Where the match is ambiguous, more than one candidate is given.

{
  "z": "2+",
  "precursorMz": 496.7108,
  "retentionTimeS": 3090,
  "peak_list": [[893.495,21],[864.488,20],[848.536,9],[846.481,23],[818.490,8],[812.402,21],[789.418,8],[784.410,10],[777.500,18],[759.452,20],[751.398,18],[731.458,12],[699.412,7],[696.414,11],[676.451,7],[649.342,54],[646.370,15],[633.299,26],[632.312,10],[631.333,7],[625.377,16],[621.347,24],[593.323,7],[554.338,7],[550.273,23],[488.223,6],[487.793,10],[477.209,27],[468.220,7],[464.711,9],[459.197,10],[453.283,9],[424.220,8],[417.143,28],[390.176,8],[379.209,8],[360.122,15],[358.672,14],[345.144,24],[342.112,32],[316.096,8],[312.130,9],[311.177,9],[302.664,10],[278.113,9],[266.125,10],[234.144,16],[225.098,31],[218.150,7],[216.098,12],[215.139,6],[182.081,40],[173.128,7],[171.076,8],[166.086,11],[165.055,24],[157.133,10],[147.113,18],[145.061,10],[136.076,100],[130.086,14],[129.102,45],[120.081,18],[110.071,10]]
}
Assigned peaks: y(1) +F 166.086; y(3) +HS 390.176; y(4) +S 477.209; y(6) +GV 633.299; b(3) +[Gln->pyro-Glu]-QTM[Oxidation] 360.122; b(4) +G 417.143; y(4)-18 459.197; b(3)-18 342.112; precursor-64(2+) 464.711; imm. H 110.071; imm. F 120.081
Proposed sequence: [Gln->pyro-Glu]-QTM[Oxidation]GVSHSF
Certainty: 99%
Precursor error: +0.1 ppm
Share of listed intensity explained: 18%
Bond coverage: 5 of 8
Measured neutral mass: 991.407 Da
Likely co-fragmented peptide: SGATIRIFK/2 at m/z 496.80, with b(2) 145.061; y(1) 147.113; b(3) 216.098; y(5) 676.451; b(7) 699.412; y(6) 777.500; b(8) 846.481; y(7) 848.536

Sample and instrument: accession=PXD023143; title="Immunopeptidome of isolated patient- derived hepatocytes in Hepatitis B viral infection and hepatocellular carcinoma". Organism of origin: Homo sapiens. Conditions of this sample: extract: HLA-I bound peptides (immunoprecipitation). There was no protease digestion in this experiment. Fragmentation: HCD; instrument: Orbitrap Fusion Lumos.